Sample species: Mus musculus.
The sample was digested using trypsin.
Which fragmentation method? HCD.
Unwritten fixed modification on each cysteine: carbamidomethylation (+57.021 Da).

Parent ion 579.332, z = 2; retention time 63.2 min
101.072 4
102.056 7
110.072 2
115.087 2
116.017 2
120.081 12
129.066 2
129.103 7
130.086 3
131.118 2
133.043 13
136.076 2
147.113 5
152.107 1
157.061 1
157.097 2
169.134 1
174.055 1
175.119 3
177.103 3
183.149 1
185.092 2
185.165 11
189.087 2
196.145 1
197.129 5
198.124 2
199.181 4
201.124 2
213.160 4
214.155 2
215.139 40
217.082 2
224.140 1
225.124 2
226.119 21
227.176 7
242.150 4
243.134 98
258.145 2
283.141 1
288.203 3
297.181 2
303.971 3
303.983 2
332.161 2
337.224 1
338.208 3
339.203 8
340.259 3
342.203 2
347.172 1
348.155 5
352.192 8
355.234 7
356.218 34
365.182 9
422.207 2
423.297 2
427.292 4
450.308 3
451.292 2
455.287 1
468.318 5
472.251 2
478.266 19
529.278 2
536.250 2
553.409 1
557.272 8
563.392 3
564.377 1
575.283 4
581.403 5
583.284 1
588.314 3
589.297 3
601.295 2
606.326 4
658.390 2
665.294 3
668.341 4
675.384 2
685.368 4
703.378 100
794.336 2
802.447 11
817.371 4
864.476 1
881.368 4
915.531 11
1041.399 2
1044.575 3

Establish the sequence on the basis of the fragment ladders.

With m/z 579.332 and charge 2+, the precursor has a neutral mass of 1156.649 Da.

Stepping through the y ions from the C-terminus, beginning from water plus a proton (19.018):
y1 147.113: +128.095 = K
y? 365.182: +218.069 = possibly A + M(+15.99), or M + S (order not shown)
y? 478.266: +113.084 = L/I
y? 606.326: +128.060 = Q
y? 703.378: +97.052 = P
y? 802.447: +99.069 = V
y? 915.531: +113.084 = L/I
y? 1044.575: +129.044 = E
Difference between MH+ and the last y ion: 113.08 = L/I

The b series is read from the N-terminus and starts from a proton (1.007):
b2 243.134: +242.127 = possibly E + L/I, or K + N (order not shown)
b3 356.218: +113.084 = L/I
b4 455.287: +99.069 = V

Result: LELVPQL[218.069 Da]K, incomplete where a mass is shown. I and L are not distinguished.

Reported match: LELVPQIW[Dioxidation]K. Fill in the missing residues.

W[Dioxidation] weighs 218.069, for the gap of 218.069.
Peptide mass: 1156.649 Da (calculated).

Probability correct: 0.90
Fragment annotation: {"y5": 703.378, "b2": 243.134, "a2": 215.139, "b3": 356.218, "internal-PQ": 226.119, "y3": 478.266, "internal-LV-CO": 185.165, "y6": 802.447, "y7": 915.531, "y2": 365.182, "y5^2": 352.192, "internal-PQI": 339.203, "internal-PQIW[Dioxidation]": 557.272, "Imm-E": 102.056, "y1-H2O": 129.103, "y2-NH3": 348.155, "y1": 147.113, "internal-VP": 197.129, "a4": 427.292, "y4": 606.326, "internal-QI": 242.150, "internal-LV": 213.160, "Imm-Q": 101.072, "b3-H2O": 338.208, "y1-NH3": 130.086, "y4-NH3": 589.297, "y4-H2O": 588.314, "y8": 1044.575, "internal-QI-CO": 214.155, "internal-IW[Dioxidation]": 332.161, "internal-ELV": 342.203, "b2-H2O": 225.124, "internal-PQ-CO": 198.124, "internal-VP-CO": 169.134, "b4": 455.287, "y2-H2O": 347.172}